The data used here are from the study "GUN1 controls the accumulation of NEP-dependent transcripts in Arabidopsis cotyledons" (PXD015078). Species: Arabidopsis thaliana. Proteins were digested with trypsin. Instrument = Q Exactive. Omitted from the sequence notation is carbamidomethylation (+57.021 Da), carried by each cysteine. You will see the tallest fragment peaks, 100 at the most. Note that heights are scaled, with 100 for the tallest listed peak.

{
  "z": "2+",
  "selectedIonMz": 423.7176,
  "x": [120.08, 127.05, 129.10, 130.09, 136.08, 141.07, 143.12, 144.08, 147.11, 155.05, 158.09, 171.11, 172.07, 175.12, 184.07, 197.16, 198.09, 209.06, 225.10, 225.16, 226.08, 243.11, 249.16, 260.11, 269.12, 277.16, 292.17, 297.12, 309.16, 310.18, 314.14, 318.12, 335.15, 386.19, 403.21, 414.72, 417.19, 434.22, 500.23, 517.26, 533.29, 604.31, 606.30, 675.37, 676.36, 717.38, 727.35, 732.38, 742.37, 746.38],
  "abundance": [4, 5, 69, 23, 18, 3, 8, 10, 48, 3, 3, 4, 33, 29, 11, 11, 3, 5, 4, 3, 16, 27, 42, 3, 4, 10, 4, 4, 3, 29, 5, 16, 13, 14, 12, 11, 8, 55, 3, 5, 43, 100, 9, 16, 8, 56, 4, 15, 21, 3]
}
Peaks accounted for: 434.22 y3, 533.29 y4, 172.07 b2, 175.12 y1, 243.11 b3, 318.12 y2-NH3, 226.08 b3-NH3, 675.37 y6, 732.38 y7, 335.15 y2, 144.08 a2, 417.19 y3-NH3, 314.14 b4, 297.12 b4-NH3, 225.10 b3-H2O, 158.09 y1-NH3, 155.05 b2-NH3
Interpretation: NGAAVVCR
Probability correct: 99%
Modifications: only the fixed ones | Precursor error: +3.4 ppm | Backbone bonds with an ion: 7 of 7 | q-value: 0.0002 | Order taken from the database: none